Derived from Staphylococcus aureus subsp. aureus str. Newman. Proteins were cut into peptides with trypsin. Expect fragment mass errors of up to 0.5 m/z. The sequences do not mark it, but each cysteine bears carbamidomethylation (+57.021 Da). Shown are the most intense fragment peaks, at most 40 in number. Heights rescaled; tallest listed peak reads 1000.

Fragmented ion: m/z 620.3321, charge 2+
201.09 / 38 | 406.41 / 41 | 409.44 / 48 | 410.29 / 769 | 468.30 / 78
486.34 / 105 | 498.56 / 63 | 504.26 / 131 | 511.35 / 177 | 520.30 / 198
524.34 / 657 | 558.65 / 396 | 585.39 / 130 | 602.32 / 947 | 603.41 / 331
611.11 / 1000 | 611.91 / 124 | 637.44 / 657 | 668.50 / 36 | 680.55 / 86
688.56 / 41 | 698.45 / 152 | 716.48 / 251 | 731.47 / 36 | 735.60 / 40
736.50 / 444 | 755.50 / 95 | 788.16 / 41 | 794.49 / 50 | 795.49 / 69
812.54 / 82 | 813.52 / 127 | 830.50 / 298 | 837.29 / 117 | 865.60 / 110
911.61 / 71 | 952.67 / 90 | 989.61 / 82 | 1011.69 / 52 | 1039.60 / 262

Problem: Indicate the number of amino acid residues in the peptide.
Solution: A total of 12 residues.

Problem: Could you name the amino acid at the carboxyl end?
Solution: R (arginine).

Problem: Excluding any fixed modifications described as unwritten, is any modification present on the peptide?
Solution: Yes, this peptide carries a heavy SILAC label on R12.

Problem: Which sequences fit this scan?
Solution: VTSSEVLNPGAR(+10), near certain

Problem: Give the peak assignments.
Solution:
410.29 y4
524.34 y5
637.44 y6
736.50 y7
865.60 y8
952.67 y9
1039.60 y10
520.30 y10²⁺
201.09 b2
504.26 b5
716.48 b7
830.50 b8
511.35 y10-H2O²⁺
486.34 b5-H2O
585.39 b6-H2O
698.45 b7-H2O
812.54 b8-H2O
813.52 b8-NH3
688.56 a7
611.11 precursor-H2O²⁺

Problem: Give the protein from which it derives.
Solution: Penicillin-binding protein 3 (pbpC, A0A0H3KGQ6), residues 301 to 312.

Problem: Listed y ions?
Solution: y4, y5, y6, y7, y8, y9 and y10.

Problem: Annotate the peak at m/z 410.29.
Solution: Assignment for m/z 410.29: y4, i.e. the last 4 residues (PGAR), charge 1+.